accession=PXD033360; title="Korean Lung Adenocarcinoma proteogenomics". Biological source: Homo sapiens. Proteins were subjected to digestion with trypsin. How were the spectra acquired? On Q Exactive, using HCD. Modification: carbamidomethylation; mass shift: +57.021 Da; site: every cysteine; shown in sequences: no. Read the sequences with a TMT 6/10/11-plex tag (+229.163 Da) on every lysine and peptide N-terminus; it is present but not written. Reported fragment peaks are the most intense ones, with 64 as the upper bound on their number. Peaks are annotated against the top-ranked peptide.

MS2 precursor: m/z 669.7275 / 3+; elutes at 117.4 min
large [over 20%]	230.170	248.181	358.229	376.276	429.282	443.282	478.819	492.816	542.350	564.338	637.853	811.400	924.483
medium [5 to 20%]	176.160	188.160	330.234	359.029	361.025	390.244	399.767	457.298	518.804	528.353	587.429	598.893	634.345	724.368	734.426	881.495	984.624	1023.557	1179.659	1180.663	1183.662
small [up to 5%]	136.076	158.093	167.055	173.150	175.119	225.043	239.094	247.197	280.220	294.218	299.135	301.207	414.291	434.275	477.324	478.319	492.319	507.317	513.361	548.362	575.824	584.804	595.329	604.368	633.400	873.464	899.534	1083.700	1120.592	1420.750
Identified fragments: 376.276 is y1+, 507.317 is y2+, 564.338 is y3+, 724.368 is y4+, 811.400 is y5+, 924.483 is y6+, 1023.557 is y7+, 1420.750 is y11+, 587.429 is b1+, 294.218 is b1++, 399.767 is b3++, 443.282 is b4++, 984.624 is b5+, 492.816 is b5++, 1083.700 is b6+, 542.350 is b6++, 598.893 is b7++, 434.275 is b4-H2O++, 633.400 is b8-H2O++, 299.135 is internal-PNS, 230.170 is intact tag
Possible peptides: {"KPNSVVISCGMK": "99%"}
Mods: only the fixed ones
Formula: C79[13C]12H158N19[15N]3O23S2
Calculated monoisotopic mass: 2006.1625 Da
Error: -0.9 ppm
Share of listed intensity explained: 54%
Bonds covered: 10 of 11
Protein: Developmentally-regulated GTP-binding protein 2 (DRG2, P55039)
Position in protein: 262-273
Species: Homo sapiens
Neutral mass: 2006.161 Da